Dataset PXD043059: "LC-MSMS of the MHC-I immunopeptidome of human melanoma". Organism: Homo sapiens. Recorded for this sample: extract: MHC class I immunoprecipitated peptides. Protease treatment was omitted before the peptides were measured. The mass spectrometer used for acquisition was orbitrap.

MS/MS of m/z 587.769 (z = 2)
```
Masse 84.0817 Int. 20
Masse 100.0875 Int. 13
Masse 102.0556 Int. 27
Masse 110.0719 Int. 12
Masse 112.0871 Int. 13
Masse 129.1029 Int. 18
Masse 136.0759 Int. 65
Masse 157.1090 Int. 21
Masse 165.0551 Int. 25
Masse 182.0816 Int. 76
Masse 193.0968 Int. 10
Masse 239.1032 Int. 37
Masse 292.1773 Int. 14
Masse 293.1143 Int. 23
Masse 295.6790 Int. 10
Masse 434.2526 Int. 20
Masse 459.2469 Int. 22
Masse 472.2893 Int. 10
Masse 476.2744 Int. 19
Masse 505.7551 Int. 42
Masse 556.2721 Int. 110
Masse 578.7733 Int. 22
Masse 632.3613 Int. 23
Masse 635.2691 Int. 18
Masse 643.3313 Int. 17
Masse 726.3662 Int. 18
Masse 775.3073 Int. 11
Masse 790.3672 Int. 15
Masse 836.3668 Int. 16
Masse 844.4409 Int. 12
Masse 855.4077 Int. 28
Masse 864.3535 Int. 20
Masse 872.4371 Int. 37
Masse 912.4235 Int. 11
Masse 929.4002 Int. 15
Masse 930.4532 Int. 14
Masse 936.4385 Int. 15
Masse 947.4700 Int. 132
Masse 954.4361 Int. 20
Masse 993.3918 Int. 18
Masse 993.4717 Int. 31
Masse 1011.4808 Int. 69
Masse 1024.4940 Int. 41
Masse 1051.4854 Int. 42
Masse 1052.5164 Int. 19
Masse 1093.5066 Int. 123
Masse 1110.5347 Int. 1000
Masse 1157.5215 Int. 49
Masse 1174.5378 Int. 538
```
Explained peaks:
182.0816  y1
239.1032  y2
476.2744  b3
936.4385  b7
635.2691  y6-CH4SO
954.4361  y8-CH4SO
459.2469  b3-NH3
643.3313  b5-NH3
790.3672  b6-NH3
872.4371  b7-CH4SO
292.1773  a2
1174.5378  prec
102.0556  immonium E
112.0871  immonium R-NH3
136.0759  immonium Y
Best candidate: RYRPSM[+15.9949]EGY - 90%
Elemental formula: C50H75N15O16S
Monoisotopic mass: 1173.5237 Da
Cleavages seen: 3 of 8
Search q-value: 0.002